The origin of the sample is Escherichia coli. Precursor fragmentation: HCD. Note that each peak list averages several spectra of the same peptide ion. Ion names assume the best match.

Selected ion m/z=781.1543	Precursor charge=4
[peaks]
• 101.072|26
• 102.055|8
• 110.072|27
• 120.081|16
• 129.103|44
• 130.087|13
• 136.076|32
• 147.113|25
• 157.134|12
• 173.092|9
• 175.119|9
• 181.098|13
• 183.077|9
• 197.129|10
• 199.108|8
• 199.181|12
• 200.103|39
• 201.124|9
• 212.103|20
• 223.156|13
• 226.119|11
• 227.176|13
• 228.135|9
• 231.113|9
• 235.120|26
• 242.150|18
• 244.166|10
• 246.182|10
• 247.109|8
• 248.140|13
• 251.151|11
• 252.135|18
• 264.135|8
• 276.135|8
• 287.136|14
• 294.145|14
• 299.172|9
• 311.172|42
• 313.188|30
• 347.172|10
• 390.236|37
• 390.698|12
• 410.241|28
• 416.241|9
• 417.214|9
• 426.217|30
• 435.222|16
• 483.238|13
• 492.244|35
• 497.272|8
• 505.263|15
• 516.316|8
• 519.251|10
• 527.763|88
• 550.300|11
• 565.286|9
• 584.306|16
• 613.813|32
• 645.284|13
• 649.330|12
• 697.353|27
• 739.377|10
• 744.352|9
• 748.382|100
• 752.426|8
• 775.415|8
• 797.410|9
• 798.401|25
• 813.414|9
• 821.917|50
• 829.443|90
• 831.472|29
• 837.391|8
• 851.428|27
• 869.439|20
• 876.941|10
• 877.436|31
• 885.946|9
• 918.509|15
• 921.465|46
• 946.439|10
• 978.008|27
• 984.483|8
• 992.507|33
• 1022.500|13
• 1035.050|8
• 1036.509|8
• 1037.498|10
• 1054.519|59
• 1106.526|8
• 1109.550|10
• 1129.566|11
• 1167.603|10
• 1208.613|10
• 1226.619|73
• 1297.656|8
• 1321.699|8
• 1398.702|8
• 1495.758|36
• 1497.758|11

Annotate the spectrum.
y1 +K 147.113
y2 +V 246.182
y4 +GS 390.236
y5 +D 505.263
y8 +PQV 829.443
y9 +Y 992.507
y10 +H 1129.566
y10^2 565.286
y11 +P 1226.619
y11^2 613.813
y12 +A 1297.656
y12^2 649.330
y13 +T 1398.702
y14 +P 1495.758
y14^2 748.382
y15^2 +F 821.917
y16^2 +Q 885.946
y17^2 +A 921.465
y18^2 +L 978.008
y22^3 775.415
b2 +NP 212.103
b3 +V 311.172
b4 +V 410.241
b5 +S 497.272
b7 +AE 697.353
b8 +T 798.401
b9 +A 869.439
b11 +NA 1054.519
b12 +L 1167.603
y1-H2O 129.103
y1-NH3 130.087
y11-H2O 1208.613
y14-H2O^2 739.377
y16-H2O^2 876.941
y16-NH3^2 877.436
b3-NH3 294.145
b6-H2O 550.300
b9-H2O 851.428
b11-H2O 1036.509
b11-NH3 1037.498
int TA 173.092
int PT-H2O 181.098
int PV 197.129
int PT 199.108
int LL-CO 199.181
int AQ 200.103
int PQ 226.119
int LL 227.176
int QV 228.135
int PH 235.120
int QF-CO 248.140
int QF 276.135
int TAN 287.136
int NAL 299.172
int LAQ 313.188
int AQF 347.172
int FPTA 417.214
Imm-Q 101.072
Imm-E 102.055
Imm-H 110.072
Imm-F 120.081
Imm-Y 136.076

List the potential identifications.
  NPVVSAETANALLAQFPTAPHYPQVDGSVK	95%

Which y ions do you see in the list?
y1, y2, y4, y5, y8, y9, y10, y11, y12, y13, y14, y15, y16, y17, y18 and y22.

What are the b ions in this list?
b2, b3, b4, b5, b7, b8, b9, b11 and b12.

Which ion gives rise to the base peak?
You are looking at y14^2 at m/z 748.382, which corresponds to the last 14 residues (PTAPHYPQVDGSVK), charge 2+.